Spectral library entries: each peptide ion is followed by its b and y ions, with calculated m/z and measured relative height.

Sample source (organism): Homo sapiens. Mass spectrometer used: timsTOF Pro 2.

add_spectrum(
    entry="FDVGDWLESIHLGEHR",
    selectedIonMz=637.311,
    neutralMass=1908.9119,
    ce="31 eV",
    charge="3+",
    peak_mz=[263.103, 312.178, 362.171, 374.696, 419.193, 441.220, 474.754, 498.242, 534.219, 539.275, 595.817, 611.326, 688.857, 720.299, 746.371, 748.385, 774.881, 824.416, 861.469, 881.929, 948.501, 1077.544, 1190.628, 1491.734],
    abundance=[67, 28, 40, 43, 45, 13, 64, 85, 26, 49, 63, 59, 48, 56, 34, 13, 100, 75, 28, 57, 62, 75, 11, 26],
    annotation=["b2", "y2", "b3", "y6²⁺", "b4", "y3", "y8²⁺", "y4", "b5", "y9²⁺", "y10²⁺", "y5", "y11²⁺", "b6", "y12²⁺", "y6", "y13²⁺", "y14²⁺", "y7", "y15²⁺", "y8", "y9", "y10", "y12"]
)

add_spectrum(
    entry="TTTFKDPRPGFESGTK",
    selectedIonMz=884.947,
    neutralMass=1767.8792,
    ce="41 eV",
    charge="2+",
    peak_mz=[304.150, 451.219, 579.314, 694.341, 791.393, 1075.553, 1190.580, 1318.675],
    abundance=[43, 24, 65, 100, 33, 72, 43, 45],
    annotation=["b3", "b4", "b5", "b6", "b7", "y10", "y11", "y12"]
)

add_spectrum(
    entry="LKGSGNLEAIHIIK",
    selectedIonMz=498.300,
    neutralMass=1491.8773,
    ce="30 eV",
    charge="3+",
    peak_mz=[242.186, 255.674, 260.197, 299.208, 312.216, 335.698, 373.281, 386.240, 400.219, 443.261, 468.797, 510.340, 525.819, 557.304, 560.809, 617.351, 623.424, 626.356, 670.388, 690.404, 694.461, 799.431, 823.504, 870.468, 936.588, 983.552, 1050.631, 1107.652, 1120.611, 1233.695],
    abundance=[41, 12, 30, 10, 32, 19, 62, 21, 14, 4, 22, 100, 9, 59, 21, 12, 47, 14, 48, 9, 51, 9, 51, 16, 16, 20, 4, 14, 4, 19],
    annotation=["b2", "y4²⁺", "y2", "b3", "y5²⁺", "b7²⁺", "y3", "b4", "b8²⁺", "b5", "y8²⁺", "y4", "y9²⁺", "b6", "b11²⁺", "b12²⁺", "y5", "y12²⁺", "b7", "y13²⁺", "y6", "b8", "y7", "b9", "y8", "b10", "y9", "y10", "b11", "b12"]
)

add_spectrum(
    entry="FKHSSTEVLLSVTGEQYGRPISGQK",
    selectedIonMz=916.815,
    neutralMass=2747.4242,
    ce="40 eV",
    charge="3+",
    peak_mz=[276.171, 332.193, 413.230, 419.225, 500.262, 503.277, 567.307, 587.294, 629.362, 660.339, 664.864, 710.863, 817.384, 842.484, 860.455, 872.449, 916.452, 916.997, 953.981, 966.531, 1005.548, 1031.052, 1081.576, 1125.092, 1133.606, 1168.608, 1237.138, 1237.637, 1301.185, 1420.718],
    abundance=[35, 39, 37, 24, 39, 63, 55, 38, 30, 20, 9, 33, 7, 9, 36, 17, 19, 37, 51, 7, 8, 19, 59, 47, 55, 59, 100, 46, 57, 17],
    annotation=["b2", "y3", "b3", "y4", "b4", "y9²⁺", "y10²⁺", "b5", "y6", "y12²⁺", "b12²⁺", "y13²⁺", "b7", "y8", "y16²⁺", "b16²⁺", "b8", "y17²⁺", "b17²⁺", "y18²⁺", "y9", "y19²⁺", "y20²⁺", "y21²⁺", "y10", "y22²⁺", "y23²⁺", "b23²⁺", "y24²⁺", "y13"]
)

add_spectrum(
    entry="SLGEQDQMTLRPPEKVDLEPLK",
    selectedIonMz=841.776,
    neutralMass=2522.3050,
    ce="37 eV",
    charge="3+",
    peak_mz=[258.145, 357.250, 387.187, 486.292, 515.246, 599.376, 630.273, 632.861, 710.912, 714.403, 758.332, 767.454, 791.880, 813.472, 817.977, 883.498, 941.567, 947.527, 962.975, 990.420, 1005.040, 1069.070, 1103.504, 1133.591, 1162.102, 1189.107, 1218.644, 1259.605],
    abundance=[27, 100, 23, 25, 9, 20, 10, 14, 54, 52, 22, 47, 66, 28, 76, 25, 28, 66, 50, 53, 25, 24, 12, 38, 66, 19, 9, 20],
    annotation=["b3", "y3", "b4", "y4", "b5", "y5", "b6", "y11²⁺", "y12²⁺", "y6", "b7", "y13²⁺", "b14²⁺", "y7", "y14²⁺", "y15²⁺", "y8", "y16²⁺", "b17²⁺", "b9", "y17²⁺", "y18²⁺", "b10", "y19²⁺", "y20²⁺", "b21²⁺", "y21²⁺", "b11"]
)

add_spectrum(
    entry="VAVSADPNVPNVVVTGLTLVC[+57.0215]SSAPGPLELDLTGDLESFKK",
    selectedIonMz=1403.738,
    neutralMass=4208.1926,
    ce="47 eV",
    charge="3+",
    peak_mz=[270.181, 357.213, 428.250, 543.277, 638.351, 640.330, 754.373, 853.441, 929.993, 965.512, 1009.028, 1052.544, 1163.605, 1262.674, 1361.742, 1374.212, 1474.270, 1494.769, 1523.804, 1630.360, 1678.886],
    abundance=[8, 41, 46, 100, 17, 10, 40, 98, 32, 8, 16, 33, 23, 8, 8, 41, 9, 47, 34, 22, 56],
    annotation=["b3", "b4", "b5", "b6", "y5", "b7", "b8", "b9", "y17²⁺", "y18²⁺", "y19²⁺", "y20²⁺", "b12", "b13", "b14", "y26²⁺", "y28²⁺", "y13", "y29²⁺", "y31²⁺", "y32²⁺"]
)

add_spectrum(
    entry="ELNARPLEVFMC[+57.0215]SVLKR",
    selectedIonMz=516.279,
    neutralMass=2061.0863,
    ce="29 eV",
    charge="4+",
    peak_mz=[243.134, 416.298, 447.238, 515.366, 520.773, 570.307, 584.315, 585.319, 602.398, 681.368, 762.429, 893.470, 944.495, 1040.538],
    abundance=[39, 85, 100, 49, 85, 29, 30, 55, 64, 49, 44, 15, 26, 47],
    annotation=["b2", "y3", "y7²⁺", "y4", "y8²⁺", "y9²⁺", "b5", "b10²⁺", "y5", "b6", "y6", "y7", "b16²⁺", "y8"]
)

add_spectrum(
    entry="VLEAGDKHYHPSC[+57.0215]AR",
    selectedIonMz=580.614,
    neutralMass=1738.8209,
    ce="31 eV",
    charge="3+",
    peak_mz=[295.639, 493.219, 514.230, 590.271, 664.302, 699.820, 727.330, 764.341],
    abundance=[29, 39, 49, 100, 33, 23, 13, 73],
    annotation=["y5²⁺", "y4", "y8²⁺", "y5", "y11²⁺", "y12²⁺", "y6", "y13²⁺"]
)